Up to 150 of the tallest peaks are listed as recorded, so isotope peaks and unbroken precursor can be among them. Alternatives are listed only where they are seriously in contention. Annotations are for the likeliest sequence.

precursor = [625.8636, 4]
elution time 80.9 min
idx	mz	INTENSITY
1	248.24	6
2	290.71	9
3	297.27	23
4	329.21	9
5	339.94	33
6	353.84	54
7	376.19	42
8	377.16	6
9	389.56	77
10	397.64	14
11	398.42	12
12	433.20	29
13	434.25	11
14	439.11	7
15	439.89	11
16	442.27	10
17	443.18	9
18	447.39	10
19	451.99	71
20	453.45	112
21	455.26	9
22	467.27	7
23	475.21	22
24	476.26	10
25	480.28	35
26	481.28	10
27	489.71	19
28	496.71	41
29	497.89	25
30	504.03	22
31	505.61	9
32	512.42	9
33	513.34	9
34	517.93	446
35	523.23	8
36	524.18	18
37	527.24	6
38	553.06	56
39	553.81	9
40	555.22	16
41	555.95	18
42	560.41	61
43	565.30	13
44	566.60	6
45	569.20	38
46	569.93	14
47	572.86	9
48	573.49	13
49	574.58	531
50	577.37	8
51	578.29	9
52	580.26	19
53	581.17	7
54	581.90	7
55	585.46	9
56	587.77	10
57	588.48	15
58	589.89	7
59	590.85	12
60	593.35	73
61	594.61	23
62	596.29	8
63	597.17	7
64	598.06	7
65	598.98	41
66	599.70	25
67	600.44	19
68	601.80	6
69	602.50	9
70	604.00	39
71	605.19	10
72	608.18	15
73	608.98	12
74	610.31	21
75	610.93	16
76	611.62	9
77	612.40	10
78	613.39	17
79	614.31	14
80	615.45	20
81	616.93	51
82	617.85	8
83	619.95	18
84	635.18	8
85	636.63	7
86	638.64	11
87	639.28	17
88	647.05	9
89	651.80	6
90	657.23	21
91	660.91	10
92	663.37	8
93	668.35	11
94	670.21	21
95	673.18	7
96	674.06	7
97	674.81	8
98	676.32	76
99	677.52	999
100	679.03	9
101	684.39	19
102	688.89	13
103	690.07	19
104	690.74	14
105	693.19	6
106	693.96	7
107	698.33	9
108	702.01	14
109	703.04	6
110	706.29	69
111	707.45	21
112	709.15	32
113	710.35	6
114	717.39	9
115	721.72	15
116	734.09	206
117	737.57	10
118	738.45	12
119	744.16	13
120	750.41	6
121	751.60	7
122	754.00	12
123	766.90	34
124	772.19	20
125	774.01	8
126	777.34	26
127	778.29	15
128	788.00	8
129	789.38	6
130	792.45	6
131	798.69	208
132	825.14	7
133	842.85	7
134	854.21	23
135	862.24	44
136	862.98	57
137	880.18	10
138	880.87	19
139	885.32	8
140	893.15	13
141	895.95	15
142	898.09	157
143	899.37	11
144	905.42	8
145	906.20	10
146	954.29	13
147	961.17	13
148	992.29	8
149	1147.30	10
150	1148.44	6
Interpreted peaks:
y1 +K[+229.1629]: 376.19
y2 +V: 475.21
y9++: 677.52
y10++ +L: 734.09
y11++ +E: 798.69
y13++ +AQ: 898.09
b2 +[+229.1629]-LH: 480.28
b3 +L: 593.35
b3++: 297.27
b4 +I: 706.29
b4++: 353.84
b5 +A: 777.34
b6++ +Q: 453.45
b7++ +E: 517.93
b8++ +L: 574.58
y1 13C: 377.16
y2 13C: 476.26
b2 13C: 481.28
b4 13C: 707.45
b5 13C: 778.29
Possible peptides:
#1 [+229.1629]-LHLIAQELPFDRFSEVK[+229.1629] | near certain
Modified residues: a TMT 6/10/11-plex tag on the N-terminus and a TMT 6/10/11-plex tag on K17 | Elemental formula: C111[13C]8H188N26[15N]2O30 | Theoretical neutral mass: 2499.4255 Da | Mass error: -0.1 ppm | Cleavages seen: 9 of 16 | Protein: Exocyst complex component 5 (Exoc5, Q3TPX4) | Measured neutral mass: 2499.425 Da | Order not shown by the fragments: L1-H2, P9-E15

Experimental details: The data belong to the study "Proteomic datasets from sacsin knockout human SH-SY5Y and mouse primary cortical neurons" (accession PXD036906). Organism: Mus musculus. Enzymatic digestion was performed using trypsin. Fragment ions were generated by CID. Fragment m/z values are accurate only to about 0.5.